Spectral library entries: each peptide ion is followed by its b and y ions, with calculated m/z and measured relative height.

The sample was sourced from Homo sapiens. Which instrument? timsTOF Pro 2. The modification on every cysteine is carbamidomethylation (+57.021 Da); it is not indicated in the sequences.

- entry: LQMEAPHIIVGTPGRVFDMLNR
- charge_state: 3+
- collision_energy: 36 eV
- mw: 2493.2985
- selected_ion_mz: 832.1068
picco 242.150 int. 100 <b2>
picco 373.190 int. 62 <b3>
picco 402.246 int. 59 <y3>
picco 502.233 int. 33 <b4>
picco 533.286 int. 63 <y4>
picco 573.270 int. 43 <b5>
picco 595.324 int. 84 <b11++>
picco 602.816 int. 44 <y10++>
picco 648.313 int. 17 <y5>
picco 731.385 int. 46 <y13++>
picco 787.927 int. 19 <y14++>
picco 807.382 int. 33 <b7>
picco 912.999 int. 16 <y16++>
picco 961.525 int. 57 <y17++>
picco 981.517 int. 17 <b18++>
picco 997.044 int. 38 <y18++>
picco 1061.565 int. 35 <y19++>
picco 1127.085 int. 46 <y20++>
picco 1132.618 int. 32 <b10>
picco 1204.625 int. 17 <y10>

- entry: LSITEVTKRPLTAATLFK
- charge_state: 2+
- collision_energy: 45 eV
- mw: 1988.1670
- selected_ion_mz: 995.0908
picco 294.181 int. 42 <y2>
picco 643.366 int. 100 <b6>
picco 961.572 int. 22 <y9>
picco 1028.610 int. 28 <b9>
picco 1117.673 int. 42 <y10>
picco 1410.832 int. 48 <b13>
picco 1445.884 int. 78 <y13>

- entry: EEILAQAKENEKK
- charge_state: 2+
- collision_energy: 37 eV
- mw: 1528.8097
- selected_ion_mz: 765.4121
picco 372.177 int. 100 <b3>
picco 485.261 int. 83 <b4>
picco 518.293 int. 61 <y4>
picco 647.336 int. 35 <y5>
picco 846.468 int. 19 <y7>
picco 974.527 int. 16 <y8>
picco 1045.564 int. 16 <y9>
picco 1158.648 int. 58 <y10>
picco 1255.616 int. 14 <b11>

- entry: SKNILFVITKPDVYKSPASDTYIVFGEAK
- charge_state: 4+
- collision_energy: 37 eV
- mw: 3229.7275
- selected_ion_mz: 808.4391
picco 218.150 int. 33 <y2>
picco 278.676 int. 68 <b5++>
picco 330.177 int. 15 <b3>
picco 404.214 int. 26 <y4>
picco 443.261 int. 35 <b4>
picco 551.282 int. 58 <y5>
picco 556.345 int. 68 <b5>
picco 650.351 int. 40 <y6>
picco 699.351 int. 11 <y13++>
picco 703.414 int. 53 <b6>
picco 742.867 int. 11 <y14++>
picco 763.435 int. 100 <y7>
picco 802.482 int. 12 <b7>
picco 806.914 int. 26 <y15++>
picco 874.011 int. 32 <b15++>
picco 888.446 int. 28 <y16++>
picco 915.566 int. 44 <b8>
picco 917.527 int. 28 <b16++>
picco 926.498 int. 74 <y8>
picco 937.980 int. 55 <y17++>
picco 1016.614 int. 38 <b9>
picco 1027.546 int. 49 <y9>
picco 1044.020 int. 77 <y19++>
picco 1108.068 int. 30 <y20++>
picco 1142.573 int. 12 <y10>
picco 1144.709 int. 38 <b10>
picco 1215.134 int. 32 <y22++>
picco 1229.605 int. 15 <y11>
picco 1234.657 int. 45 <b22++>
picco 1264.668 int. 30 <y23++>
picco 1300.642 int. 11 <y12>
picco 1397.695 int. 11 <y13>
picco 1455.857 int. 11 <b13>
picco 1484.727 int. 43 <y14>
picco 1612.822 int. 24 <y15>

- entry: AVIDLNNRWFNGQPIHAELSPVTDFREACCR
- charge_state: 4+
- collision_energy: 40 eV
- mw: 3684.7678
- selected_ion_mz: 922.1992
picco 284.197 int. 23 <b3>
picco 399.224 int. 5 <b4>
picco 499.718 int. 100 <y7++>
picco 566.217 int. 17 <y4>
picco 626.351 int. 11 <b6>
picco 672.346 int. 5 <b11++>
picco 700.857 int. 20 <b12++>
picco 740.394 int. 23 <b7>
picco 764.886 int. 11 <b13++>
picco 805.874 int. 19 <y13++>
picco 905.914 int. 14 <y15++>
picco 938.484 int. 10 <b16++>
picco 974.003 int. 13 <b17++>
picco 974.444 int. 11 <y16++>
picco 1030.986 int. 18 <y17++>
picco 1079.512 int. 25 <y18++>
picco 1082.574 int. 10 <b9>
picco 1095.066 int. 4 <b19++>
picco 1187.109 int. 14 <b21++>
picco 1229.073 int. 4 <y21++>
picco 1229.643 int. 16 <b10>
picco 1302.608 int. 18 <y22++>
picco 1343.686 int. 13 <b11>
picco 1344.680 int. 22 <b24++>
picco 1528.766 int. 5 <b13>

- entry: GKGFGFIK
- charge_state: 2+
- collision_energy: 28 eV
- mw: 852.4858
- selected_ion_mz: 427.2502
picco 243.145 int. 6 <b3>
picco 260.197 int. 48 <y2>
picco 390.214 int. 25 <b4>
picco 407.265 int. 24 <y3>
picco 447.235 int. 20 <b5>
picco 464.287 int. 51 <y4>
picco 594.303 int. 5 <b6>
picco 611.355 int. 39 <y5>
picco 668.377 int. 100 <y6>
picco 707.388 int. 5 <b7>

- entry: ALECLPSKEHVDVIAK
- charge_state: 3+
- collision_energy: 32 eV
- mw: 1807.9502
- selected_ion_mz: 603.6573
picco 185.128 int. 20 <b2>
picco 314.171 int. 28 <b3>
picco 331.234 int. 17 <y3>
picco 430.302 int. 26 <y4>
picco 474.202 int. 13 <b4>
picco 519.801 int. 10 <y9++>
picco 545.329 int. 28 <y5>
picco 563.317 int. 29 <y10++>
picco 583.287 int. 16 <b10++>
picco 587.286 int. 11 <b5>
picco 611.843 int. 100 <y11++>
picco 632.821 int. 11 <b11++>
picco 644.398 int. 21 <y6>
picco 668.385 int. 16 <y12++>
picco 690.335 int. 19 <b12++>
picco 739.869 int. 23 <b13++>
picco 748.401 int. 29 <y13++>
picco 781.457 int. 22 <y7>
picco 812.922 int. 11 <y14++>
picco 869.464 int. 20 <y15++>
picco 910.499 int. 20 <y8>
picco 1038.594 int. 6 <y9>
picco 1125.626 int. 19 <y10>
picco 1165.567 int. 5 <b10>
picco 1222.679 int. 29 <y11>

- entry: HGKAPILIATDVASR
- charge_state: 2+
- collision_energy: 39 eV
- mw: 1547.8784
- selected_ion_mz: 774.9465
picco 323.183 int. 71 <b3>
picco 394.220 int. 100 <b4>
picco 432.257 int. 57 <y4>
picco 717.441 int. 75 <b7>
picco 719.368 int. 32 <y7>
picco 830.525 int. 34 <b8>
picco 832.452 int. 42 <y8>
picco 901.562 int. 25 <b9>
picco 945.536 int. 40 <y9>
picco 1002.609 int. 66 <b10>
picco 1058.620 int. 15 <y10>
picco 1155.673 int. 65 <y11>
picco 1226.710 int. 15 <y12>

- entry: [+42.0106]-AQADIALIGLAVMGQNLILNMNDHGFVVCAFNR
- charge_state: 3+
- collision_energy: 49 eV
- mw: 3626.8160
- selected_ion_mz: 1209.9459
picco 313.151 int. 40 <b3>
picco 428.178 int. 8 <b4>
picco 541.262 int. 35 <b5>
picco 612.299 int. 100 <b6>
picco 725.383 int. 33 <b7>
picco 766.366 int. 63 <y6>
picco 838.467 int. 41 <b8>
picco 865.435 int. 36 <y7>
picco 897.414 int. 41 <y15++>
picco 1008.572 int. 28 <b10>
picco 1067.520 int. 26 <y18++>
picco 1079.609 int. 25 <b11>
picco 1131.549 int. 21 <y19++>
picco 1160.060 int. 10 <y20++>
picco 1225.580 int. 38 <y21++>
picco 1275.114 int. 38 <y22++>
picco 1310.633 int. 9 <y23++>
picco 1367.175 int. 26 <y24++>
picco 1395.685 int. 45 <y25++>
picco 1508.770 int. 19 <y27++>
picco 1544.288 int. 18 <y28++>

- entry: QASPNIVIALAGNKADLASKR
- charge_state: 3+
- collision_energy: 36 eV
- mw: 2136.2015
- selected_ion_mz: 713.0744
picco 287.135 int. 7 <b3>
picco 303.214 int. 33 <y2>
picco 390.246 int. 43 <y3>
picco 444.767 int. 31 <y8++>
picco 461.283 int. 16 <y4>
picco 498.231 int. 7 <b5>
picco 501.788 int. 51 <y9++>
picco 530.299 int. 99 <y10++>
picco 565.817 int. 30 <y11++>
picco 574.367 int. 53 <y5>
picco 622.359 int. 8 <y12++>
picco 657.878 int. 45 <y13++>
picco 689.394 int. 43 <y6>
picco 689.396 int. 33 <b14++>
picco 714.420 int. 69 <y14++>
picco 760.431 int. 56 <y7>
picco 763.954 int. 43 <y15++>
picco 820.496 int. 41 <y16++>
picco 877.518 int. 18 <y17++>
picco 888.526 int. 19 <y8>
picco 926.044 int. 45 <y18++>
picco 969.560 int. 19 <y19++>
picco 1002.569 int. 8 <y9>
picco 1005.079 int. 35 <y20++>
picco 1059.591 int. 34 <y10>
picco 1130.628 int. 100 <y11>
picco 1243.712 int. 23 <y12>
picco 1314.749 int. 15 <y13>
picco 1427.833 int. 15 <y14>
picco 1526.901 int. 27 <y15>

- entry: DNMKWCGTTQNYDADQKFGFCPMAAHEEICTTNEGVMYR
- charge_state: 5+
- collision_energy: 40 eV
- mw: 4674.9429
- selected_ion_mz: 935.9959
picco 338.182 int. 57 <y2>
picco 361.118 int. 100 <b3>
picco 434.703 int. 26 <y7++>
picco 469.223 int. 25 <y3>
picco 485.227 int. 88 <y8++>
picco 489.213 int. 50 <b4>
picco 497.199 int. 15 <b8++>
picco 568.291 int. 61 <y4>
picco 611.753 int. 10 <b10++>
picco 625.313 int. 30 <y5>
picco 668.774 int. 27 <b11++>
picco 675.292 int. 17 <b5>
picco 750.306 int. 14 <b12++>
picco 754.355 int. 28 <y6>
picco 868.398 int. 21 <y7>
picco 969.446 int. 30 <y8>
picco 1054.964 int. 67 <y18++>
picco 1237.024 int. 11 <y21++>
picco 1310.558 int. 26 <y22++>

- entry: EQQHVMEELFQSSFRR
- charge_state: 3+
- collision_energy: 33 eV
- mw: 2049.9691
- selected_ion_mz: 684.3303
picco 258.108 int. 36 <b2>
picco 464.243 int. 35 <y7++>
picco 520.785 int. 40 <y8++>
picco 523.226 int. 19 <b4>
picco 585.307 int. 8 <y9++>
picco 622.294 int. 39 <b5>
picco 636.290 int. 89 <b10++>
picco 649.828 int. 17 <y10++>
picco 715.348 int. 100 <y11++>
picco 764.882 int. 42 <y12++>
picco 833.412 int. 33 <y13++>
picco 897.441 int. 70 <y14++>
picco 938.936 int. 23 <b15++>